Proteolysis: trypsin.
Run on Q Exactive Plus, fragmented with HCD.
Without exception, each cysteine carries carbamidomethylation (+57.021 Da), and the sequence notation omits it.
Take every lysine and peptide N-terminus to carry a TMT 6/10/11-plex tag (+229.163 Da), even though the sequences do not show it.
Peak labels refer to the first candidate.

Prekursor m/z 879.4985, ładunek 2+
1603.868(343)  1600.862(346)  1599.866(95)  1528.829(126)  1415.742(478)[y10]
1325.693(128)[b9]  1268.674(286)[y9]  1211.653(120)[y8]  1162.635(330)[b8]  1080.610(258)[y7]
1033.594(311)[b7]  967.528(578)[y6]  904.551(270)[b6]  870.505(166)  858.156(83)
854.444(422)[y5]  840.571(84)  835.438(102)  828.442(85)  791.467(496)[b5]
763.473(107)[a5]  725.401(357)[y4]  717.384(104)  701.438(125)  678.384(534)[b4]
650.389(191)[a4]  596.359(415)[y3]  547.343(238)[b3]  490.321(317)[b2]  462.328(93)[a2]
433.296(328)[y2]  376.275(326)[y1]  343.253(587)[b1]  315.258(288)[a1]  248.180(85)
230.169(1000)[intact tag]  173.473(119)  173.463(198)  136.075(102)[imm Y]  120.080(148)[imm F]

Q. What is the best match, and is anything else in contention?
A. LFGMILEEYGK
Reliability: 99%